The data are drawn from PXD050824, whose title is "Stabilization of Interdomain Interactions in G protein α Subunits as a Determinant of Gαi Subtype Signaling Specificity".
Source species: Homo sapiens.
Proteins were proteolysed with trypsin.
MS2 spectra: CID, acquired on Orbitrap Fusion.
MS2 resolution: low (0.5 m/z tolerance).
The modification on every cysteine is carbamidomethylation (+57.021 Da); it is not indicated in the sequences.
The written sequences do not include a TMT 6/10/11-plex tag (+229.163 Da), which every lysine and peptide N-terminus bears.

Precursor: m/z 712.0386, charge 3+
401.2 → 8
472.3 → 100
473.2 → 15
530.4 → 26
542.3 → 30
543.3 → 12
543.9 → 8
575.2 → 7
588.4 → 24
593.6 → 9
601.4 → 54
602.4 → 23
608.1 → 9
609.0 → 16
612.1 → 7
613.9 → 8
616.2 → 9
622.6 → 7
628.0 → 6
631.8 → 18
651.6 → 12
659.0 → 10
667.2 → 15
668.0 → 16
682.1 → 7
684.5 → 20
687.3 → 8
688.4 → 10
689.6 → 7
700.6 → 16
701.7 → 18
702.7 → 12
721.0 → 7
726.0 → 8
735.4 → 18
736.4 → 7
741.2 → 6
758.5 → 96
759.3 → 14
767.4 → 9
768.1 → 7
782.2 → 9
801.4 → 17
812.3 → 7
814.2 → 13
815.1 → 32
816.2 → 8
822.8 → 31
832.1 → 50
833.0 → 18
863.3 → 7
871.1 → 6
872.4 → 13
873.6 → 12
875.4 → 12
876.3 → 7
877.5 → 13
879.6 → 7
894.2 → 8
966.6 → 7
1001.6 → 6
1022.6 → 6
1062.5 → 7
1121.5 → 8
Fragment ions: 401.2 is y7++; 472.3 is y4+; 473.2 is y4+ 13C; 542.3 is b3+; 543.3 is b3+ 13C; 601.4 is y5+; 631.8 is b11++; 667.2 is b12++; 758.5 is b14-H2O++; 767.4 is b14++; 801.4 is y7+; 822.8 is b15-H2O++; 832.1 is b15++; 872.4 is y8+; 1001.6 is y9+; 1062.5 is b9+
Leading candidate: NVVSTGSGMAEASLEPSIR - high, 99%
Share of listed intensity explained: 47%
Cleavages seen: 7 of 18
From protein: G-protein coupled receptor 176 (GPR176, Q14439)
Position in protein: 346-364
Protein's organism: Homo sapiens